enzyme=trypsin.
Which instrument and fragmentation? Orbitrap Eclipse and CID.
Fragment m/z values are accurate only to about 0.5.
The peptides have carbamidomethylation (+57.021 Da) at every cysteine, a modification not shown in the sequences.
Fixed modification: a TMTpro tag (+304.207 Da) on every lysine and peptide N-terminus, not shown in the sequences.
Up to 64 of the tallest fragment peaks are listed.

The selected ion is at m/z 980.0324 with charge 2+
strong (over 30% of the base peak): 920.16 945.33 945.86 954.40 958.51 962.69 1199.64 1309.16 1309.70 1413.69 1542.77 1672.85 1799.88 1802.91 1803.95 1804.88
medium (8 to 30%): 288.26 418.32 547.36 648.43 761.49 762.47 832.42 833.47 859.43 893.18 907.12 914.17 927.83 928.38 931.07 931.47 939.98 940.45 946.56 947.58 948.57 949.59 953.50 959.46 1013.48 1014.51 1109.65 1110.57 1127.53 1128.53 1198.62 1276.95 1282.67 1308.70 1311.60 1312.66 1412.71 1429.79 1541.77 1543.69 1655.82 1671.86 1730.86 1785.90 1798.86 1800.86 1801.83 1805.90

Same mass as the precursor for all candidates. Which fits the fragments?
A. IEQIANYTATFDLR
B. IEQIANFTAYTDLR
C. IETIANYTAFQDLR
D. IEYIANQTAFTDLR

Chosen: C (IETIANYTAFQDLR). Match counts for b and y ions: 8 for A, 7 for B, 15 for C and 7 for D.

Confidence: firm
Matched peaks: 288.26 (y2), 1013.48 (y8), 1127.53 (y9), 1198.62 (y10), 1311.60 (y11), 1412.71 (y12), 1541.77 (y13), 418.32 (b1), 547.36 (b2), 648.43 (b3), 761.49 (b4), 1109.65 (b7), 1671.86 (b12), 833.47 (y7-NH3), 1110.57 (y9-NH3), 928.38 (b6-H2O), 832.42 (b5 or y7-H2O)